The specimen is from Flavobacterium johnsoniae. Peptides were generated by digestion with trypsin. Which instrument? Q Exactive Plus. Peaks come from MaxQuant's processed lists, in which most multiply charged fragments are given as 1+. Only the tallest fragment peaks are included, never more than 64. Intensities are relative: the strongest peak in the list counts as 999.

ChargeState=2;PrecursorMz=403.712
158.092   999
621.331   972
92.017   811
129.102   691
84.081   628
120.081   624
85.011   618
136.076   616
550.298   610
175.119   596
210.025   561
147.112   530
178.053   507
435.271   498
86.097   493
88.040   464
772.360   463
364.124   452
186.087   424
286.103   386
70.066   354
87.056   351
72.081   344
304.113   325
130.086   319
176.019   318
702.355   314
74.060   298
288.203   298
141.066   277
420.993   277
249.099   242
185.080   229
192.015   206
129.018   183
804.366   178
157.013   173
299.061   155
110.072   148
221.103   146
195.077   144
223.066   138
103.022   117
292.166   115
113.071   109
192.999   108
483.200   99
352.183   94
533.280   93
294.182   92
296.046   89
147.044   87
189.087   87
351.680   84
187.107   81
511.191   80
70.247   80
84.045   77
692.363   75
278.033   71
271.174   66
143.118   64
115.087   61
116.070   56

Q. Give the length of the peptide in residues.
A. Residues: 7.

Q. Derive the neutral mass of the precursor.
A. The value is 805.409 Da, the product of (m/z − 1.00728) and 2.

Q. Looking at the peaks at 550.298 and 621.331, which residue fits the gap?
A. The residue mass of alanine (A) is 71.037, which matches the gap of 71.033.

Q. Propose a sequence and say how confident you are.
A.
* NAADFIR 0.99

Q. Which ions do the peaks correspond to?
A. 175.119 (y1), 288.203 (y2), 435.271 (y3), 550.298 (y4), 621.331 (y5), 186.087 (b2), 271.174 (y2-NH3), 87.056 (a1), 158.092 (a2), 86.097 (L/I immonium), 88.040 (D immonium), 120.081 (F immonium)

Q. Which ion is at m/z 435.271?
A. The peak at m/z 435.271 is y3: the last 3 residues (FIR), charge 1+.